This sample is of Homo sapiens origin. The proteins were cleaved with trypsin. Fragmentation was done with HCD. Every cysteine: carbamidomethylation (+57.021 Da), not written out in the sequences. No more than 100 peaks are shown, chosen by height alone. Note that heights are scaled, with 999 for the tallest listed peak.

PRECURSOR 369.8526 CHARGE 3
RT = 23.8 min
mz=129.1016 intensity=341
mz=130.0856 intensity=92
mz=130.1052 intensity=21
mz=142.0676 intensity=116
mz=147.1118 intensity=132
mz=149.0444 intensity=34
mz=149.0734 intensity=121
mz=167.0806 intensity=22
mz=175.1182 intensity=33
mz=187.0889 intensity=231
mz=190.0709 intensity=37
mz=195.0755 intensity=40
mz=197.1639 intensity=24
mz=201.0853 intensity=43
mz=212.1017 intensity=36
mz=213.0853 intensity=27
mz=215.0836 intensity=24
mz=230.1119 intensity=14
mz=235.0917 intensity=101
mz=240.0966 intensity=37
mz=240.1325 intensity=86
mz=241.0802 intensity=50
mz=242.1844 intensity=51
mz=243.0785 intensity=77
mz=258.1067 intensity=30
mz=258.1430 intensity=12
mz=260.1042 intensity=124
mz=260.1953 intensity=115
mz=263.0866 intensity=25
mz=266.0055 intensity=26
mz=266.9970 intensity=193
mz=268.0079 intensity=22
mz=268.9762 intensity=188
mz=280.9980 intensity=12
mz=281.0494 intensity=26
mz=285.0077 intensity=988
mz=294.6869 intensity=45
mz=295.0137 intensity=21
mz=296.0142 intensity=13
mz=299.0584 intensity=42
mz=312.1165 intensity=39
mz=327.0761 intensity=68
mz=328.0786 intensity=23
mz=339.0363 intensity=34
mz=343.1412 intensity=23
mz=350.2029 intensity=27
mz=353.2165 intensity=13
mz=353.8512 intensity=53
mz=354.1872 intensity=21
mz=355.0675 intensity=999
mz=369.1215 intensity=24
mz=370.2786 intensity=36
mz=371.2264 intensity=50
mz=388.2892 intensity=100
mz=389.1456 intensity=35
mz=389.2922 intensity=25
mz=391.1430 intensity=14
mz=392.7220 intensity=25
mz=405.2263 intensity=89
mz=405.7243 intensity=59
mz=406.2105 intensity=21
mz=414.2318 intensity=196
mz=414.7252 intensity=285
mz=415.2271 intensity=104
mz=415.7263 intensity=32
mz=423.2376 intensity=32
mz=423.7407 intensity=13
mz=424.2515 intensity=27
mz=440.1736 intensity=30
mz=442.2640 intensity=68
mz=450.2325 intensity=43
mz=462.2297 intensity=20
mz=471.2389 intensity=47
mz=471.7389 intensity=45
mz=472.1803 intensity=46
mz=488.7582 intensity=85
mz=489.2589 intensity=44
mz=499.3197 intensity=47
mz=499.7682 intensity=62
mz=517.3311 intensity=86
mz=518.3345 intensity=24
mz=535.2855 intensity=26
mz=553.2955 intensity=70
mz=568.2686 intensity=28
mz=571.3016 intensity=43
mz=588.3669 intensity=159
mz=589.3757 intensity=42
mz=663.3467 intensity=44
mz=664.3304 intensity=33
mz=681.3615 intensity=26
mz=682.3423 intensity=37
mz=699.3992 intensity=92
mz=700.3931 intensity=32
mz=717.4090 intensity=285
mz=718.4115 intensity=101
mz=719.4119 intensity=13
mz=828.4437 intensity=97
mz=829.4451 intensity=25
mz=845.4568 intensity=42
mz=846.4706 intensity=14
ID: MMQEAEKLK - 99%
PTMs: none
Formula: C46H82N12O15S2
Theoretical neutral mass: 1106.5464 Da
Precursor error: -9.4 ppm
Bond coverage: 8 of 8
Protein match: Coiled-coil domain-containing protein 89 (CCDC89, Q8N998)
Residues the ladder does not order: none
Explained peaks:
129.1016  y1-H2O
130.0856  y1-NH3
130.1052  y1-H2O 13C
147.1118  y1
235.0917  a2
242.1844  y2-H2O
260.1953  y2
263.0866  b2
294.6869  y5 2+
350.2029  y6-H2O 2+
353.2165  internal-EKL-H2O
370.2786  y3-H2O
371.2264  internal-EKL
388.2892  y3
389.1456  internal-MQE
389.2922  y3 13C
391.1430  b3
414.2318  y7-H2O 2+
414.7252  y7-NH3 2+
415.2271  y7-NH3 2+ 13C
415.7263  y7-NH3 2+ 13C2
423.2376  y7 2+
423.7407  y7 2+ 13C
442.2640  internal-AEKL
488.7582  y8 2+
489.2589  y8 2+ 13C
499.3197  y4-H2O
517.3311  y4
518.3345  y4 13C
588.3669  y5
589.3757  y5 13C
699.3992  y6-H2O
717.4090  y6
718.4115  y6 13C
719.4119  y6 13C2
828.4437  y7-NH3
829.4451  y7-NH3 13C